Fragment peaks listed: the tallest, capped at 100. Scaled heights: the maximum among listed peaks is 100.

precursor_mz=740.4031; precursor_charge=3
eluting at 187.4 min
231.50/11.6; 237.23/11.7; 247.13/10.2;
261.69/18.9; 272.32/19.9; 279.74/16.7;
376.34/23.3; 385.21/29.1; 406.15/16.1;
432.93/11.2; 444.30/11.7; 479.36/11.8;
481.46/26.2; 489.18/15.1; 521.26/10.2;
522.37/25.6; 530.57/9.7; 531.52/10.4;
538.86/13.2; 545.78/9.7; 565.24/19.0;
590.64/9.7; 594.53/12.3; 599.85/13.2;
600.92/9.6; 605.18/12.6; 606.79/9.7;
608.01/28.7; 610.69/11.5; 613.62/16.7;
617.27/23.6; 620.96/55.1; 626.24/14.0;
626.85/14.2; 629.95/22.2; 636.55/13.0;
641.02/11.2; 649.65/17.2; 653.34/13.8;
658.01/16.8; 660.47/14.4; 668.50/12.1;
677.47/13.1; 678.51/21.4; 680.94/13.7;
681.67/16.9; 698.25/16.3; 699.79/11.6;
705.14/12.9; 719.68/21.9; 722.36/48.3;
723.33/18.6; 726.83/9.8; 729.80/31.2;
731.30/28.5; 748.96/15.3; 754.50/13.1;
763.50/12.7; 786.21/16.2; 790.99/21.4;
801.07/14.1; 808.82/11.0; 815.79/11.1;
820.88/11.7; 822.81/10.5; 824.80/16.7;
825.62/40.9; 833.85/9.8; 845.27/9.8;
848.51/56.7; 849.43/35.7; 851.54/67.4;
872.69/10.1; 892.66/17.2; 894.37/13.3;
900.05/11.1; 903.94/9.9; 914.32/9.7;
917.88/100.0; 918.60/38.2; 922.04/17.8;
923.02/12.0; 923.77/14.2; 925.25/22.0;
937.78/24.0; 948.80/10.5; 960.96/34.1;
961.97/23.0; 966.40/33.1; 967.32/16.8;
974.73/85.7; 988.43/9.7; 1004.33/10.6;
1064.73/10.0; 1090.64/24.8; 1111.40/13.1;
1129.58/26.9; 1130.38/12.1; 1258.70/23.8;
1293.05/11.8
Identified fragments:
| m/z | ion |
|---|---|
| 272.32 | y(2) |
| 385.21 | y(3) |
| 522.37 | y(4) |
| 851.54 | y(7) |
| 966.40 | y(8) |
| 1129.58 | y(9) |
| 565.24 | y(9)(2+) |
| 1258.70 | y(10) |
| 629.95 | y(10)(2+) |
| 444.30 | b(2) |
| 678.51 | b(4) |
| 848.51 | b(6) |
| 1090.64 | b(8) |
| 545.78 | b(8)(2+) |
| 917.88 | b(14)(2+) |
| 974.73 | b(15)(2+) |
| 967.32 | y(8)+i |
| 1130.38 | y(9)+i |
Assignment: [TMT6plex]-LTYAGLLEYDTEVHIPR
Estimated confidence: 0.99
Other possibilities: none
Modified residues: a TMT 6/10/11-plex tag on the N-terminus
Elemental formula: C99[13C]4H160N23[15N]O30
Calculated mass: 2218.1837 Da
Explained intensity: 31%
Protein match: phosphoglycerate mutase (2,3-diphosphoglycerate-independent) (iPGM, A0SNX3)
Position in protein: 328-344
Precursor neutral mass: 2218.187 Da

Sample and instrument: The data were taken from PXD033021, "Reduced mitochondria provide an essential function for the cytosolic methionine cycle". The sample was obtained from Paratrimastix pyriformis. Conditions of this sample: material: cells; tmt channels: differential centrifugation subcellular fractions (LOPIT). Cleaved with trypsin. Instrument: Orbitrap Fusion (fragmentation by CID). Expect fragment mass errors of up to 0.5 m/z.